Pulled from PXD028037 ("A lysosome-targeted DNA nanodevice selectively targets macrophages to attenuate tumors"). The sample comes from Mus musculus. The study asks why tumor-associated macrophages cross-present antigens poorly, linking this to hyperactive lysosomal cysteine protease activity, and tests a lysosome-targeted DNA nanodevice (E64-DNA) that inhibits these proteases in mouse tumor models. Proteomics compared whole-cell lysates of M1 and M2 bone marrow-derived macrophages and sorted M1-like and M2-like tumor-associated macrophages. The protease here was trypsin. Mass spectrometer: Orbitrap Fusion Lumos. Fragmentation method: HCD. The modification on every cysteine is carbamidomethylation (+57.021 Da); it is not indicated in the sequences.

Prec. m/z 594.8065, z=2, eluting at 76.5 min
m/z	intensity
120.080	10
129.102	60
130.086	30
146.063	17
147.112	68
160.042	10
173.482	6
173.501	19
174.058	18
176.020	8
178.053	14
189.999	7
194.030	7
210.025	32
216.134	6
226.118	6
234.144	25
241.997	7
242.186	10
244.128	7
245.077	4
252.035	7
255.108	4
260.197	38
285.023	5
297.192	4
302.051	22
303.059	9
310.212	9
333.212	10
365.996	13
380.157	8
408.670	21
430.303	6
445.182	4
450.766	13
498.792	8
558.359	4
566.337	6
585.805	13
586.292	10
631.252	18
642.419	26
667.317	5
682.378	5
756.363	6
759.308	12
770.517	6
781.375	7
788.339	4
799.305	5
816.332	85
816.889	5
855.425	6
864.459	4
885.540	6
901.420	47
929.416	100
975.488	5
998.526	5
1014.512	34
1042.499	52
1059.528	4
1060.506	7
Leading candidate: (ac)-MDRGEQGLLK
Confidence: 99%
Modifications: acetylation on the N-terminus; Precursor error: +1.3 ppm; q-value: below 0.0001; Observed mass: 1187.598 Da; Residues the ladder does not order: G4-E5
Ions assigned: y1 147.112 | y2 260.197 | y4 430.303 | y5 558.359 | y8^2+ 450.766 | b1 174.058 | b3 445.182 | b5 631.252 | b6 759.308 | b6^2+ 380.157 | b7 816.332 | b7^2+ 408.670 | b8 929.416 | b9 1042.499 | y1-H2O 129.102 | y1-NH3 130.086 | y2-H2O 242.186 | y9-NH3 998.526 | b7-NH3 799.305 | a1 146.063 | a7 788.339 | a8 901.420 | prec-H2O^2+ 585.805 | prec-NH3^2+ 586.292